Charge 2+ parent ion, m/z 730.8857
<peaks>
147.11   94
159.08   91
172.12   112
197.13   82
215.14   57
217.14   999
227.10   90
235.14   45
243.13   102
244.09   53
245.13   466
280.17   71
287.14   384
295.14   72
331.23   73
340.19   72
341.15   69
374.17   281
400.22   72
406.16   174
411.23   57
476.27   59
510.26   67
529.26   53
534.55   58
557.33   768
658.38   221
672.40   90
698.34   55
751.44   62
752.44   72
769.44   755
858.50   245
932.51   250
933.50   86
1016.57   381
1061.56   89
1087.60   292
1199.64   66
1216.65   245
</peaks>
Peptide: MLEAGTSITPELAK, probability 99%
Mods: none; Molecular formula: C63H109N15O22S; Precursor mass error: -1.6 ppm; Explained intensity: 62%; Cleavages seen: 8 of 13; Protein: Putative Ni,Fe-hydrogenase I cytochrome b subunit (Bd1410, Q6MN52); Protein positions: 52-65; Neutral mass: 1459.757 Da; Order not shown by the fragments: M1-L2, G5-T6, S7-I8, P10-E11, L12-A13
Explained peaks: 147.11: y1, 159.08: internal-GT, 197.13: internal-IT-18, 215.14: internal-IT, 217.14: a2, 227.10: internal-PE, 243.13: internal-LE, 245.13: b2, 331.23: y3, 340.19: internal-PEL, 374.17: b3, 411.23: internal-PELA, 557.33: y5, 658.38: y6, 858.50: y8, 1016.57: y10, 1087.60: y11, 1216.65: y12

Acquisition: The proteins had been digested by trypsin. How were the ions fragmented? By HCD.